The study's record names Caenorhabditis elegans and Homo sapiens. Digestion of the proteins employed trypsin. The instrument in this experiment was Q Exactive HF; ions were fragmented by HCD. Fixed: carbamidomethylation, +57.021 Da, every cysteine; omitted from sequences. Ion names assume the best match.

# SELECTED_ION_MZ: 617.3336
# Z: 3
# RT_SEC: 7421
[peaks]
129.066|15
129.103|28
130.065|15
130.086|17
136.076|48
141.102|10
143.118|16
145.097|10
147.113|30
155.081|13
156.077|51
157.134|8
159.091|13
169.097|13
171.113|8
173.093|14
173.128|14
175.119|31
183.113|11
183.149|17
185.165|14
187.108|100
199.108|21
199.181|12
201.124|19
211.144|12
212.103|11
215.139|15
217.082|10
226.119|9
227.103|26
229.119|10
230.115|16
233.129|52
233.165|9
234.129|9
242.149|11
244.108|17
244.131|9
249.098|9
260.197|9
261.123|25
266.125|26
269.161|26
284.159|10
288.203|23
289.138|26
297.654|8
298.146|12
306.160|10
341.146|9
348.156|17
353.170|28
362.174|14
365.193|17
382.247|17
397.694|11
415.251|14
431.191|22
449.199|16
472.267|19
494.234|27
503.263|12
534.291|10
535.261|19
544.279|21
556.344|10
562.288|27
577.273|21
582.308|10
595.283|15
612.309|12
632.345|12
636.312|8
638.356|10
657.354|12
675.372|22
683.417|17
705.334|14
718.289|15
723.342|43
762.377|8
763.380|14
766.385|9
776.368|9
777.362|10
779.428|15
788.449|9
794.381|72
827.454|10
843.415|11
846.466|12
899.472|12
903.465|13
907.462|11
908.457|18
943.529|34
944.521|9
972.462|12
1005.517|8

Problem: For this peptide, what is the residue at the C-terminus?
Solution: Residue: histidine (H).

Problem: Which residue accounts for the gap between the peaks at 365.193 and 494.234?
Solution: A difference of 129.041 is observed; it matches glutamate (E), residue mass 129.043.

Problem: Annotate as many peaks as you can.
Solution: 136.076 is imm Y | 156.077 is y(1) | 249.098 is b(2)-17 | 266.125 is b(2) | 269.161 is y(2) | 289.138 is b(5)-18(2+) | 298.146 is b(5)(2+) | 348.156 is PYS internal | 353.170 is b(6)-18(2+) | 362.174 is b(6)(2+) | 365.193 is b(3) | 382.247 is y(3) | 397.694 is b(7)(2+) | 472.267 is y(8)(2+) | 494.234 is b(4) | 562.288 is PYSTI internal | 577.273 is b(5)-18 | 595.283 is b(5) | 675.372 is PYSTII internal | 683.417 is y(6) | 705.334 is b(6)-18 | 723.342 is b(6) | 766.385 is a(7) | 776.368 is b(7)-18 | 794.381 is b(7) | 846.466 is y(7) | 907.462 is b(8) | 943.529 is y(8)

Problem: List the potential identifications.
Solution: HQVETQALPYSTIILH (high)

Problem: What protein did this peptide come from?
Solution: MPN domain-containing protein (CELE_F25H2.4, Q93568, Caenorhabditis elegans), residues 3 to 18.

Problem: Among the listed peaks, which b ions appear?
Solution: b2, b3, b4, b5, b6, b7 and b8.

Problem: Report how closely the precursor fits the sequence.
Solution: Calculated m/z 617.3317 implies an error of +3.0 ppm.